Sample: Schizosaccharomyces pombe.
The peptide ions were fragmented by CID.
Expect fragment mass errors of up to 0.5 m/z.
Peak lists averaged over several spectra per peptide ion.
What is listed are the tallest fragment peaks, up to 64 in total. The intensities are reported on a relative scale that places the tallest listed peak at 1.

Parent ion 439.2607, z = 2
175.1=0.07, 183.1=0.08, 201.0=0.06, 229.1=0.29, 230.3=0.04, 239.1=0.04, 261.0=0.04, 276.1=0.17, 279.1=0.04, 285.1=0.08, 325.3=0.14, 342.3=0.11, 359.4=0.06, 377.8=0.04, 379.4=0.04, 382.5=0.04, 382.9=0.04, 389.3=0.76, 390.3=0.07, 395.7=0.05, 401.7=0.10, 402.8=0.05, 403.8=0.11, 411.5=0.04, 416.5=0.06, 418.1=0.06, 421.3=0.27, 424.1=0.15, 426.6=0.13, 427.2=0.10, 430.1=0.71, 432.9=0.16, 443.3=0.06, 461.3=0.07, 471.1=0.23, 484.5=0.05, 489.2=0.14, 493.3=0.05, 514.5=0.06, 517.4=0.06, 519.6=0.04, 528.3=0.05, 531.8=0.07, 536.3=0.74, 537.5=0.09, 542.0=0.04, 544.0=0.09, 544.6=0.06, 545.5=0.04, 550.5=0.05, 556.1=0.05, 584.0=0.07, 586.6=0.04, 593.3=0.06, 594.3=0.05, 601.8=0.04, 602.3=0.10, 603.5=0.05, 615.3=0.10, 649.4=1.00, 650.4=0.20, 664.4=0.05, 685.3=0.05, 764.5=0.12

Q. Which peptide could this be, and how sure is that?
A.
  LDLFLTR, confident

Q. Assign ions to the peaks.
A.
175.1: y(1)
276.1: y(2)
389.3: y(3)
536.3: y(4)
649.4: y(5)
325.3: y(5)^2
764.5: y(6)
229.1: b(2)
342.3: b(3)
489.2: b(4)
602.3: b(5)
471.1: b(4)-H2O
685.3: b(6)-H2O
430.1: parent-H2O^2
390.3: y(3)+i
650.4: y(5)+i

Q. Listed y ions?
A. y1, y2, y3, y4, y5 and y6.

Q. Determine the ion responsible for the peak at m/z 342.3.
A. The peak at m/z 342.3 is b(3): the first 3 residues (LDL), charge 1+.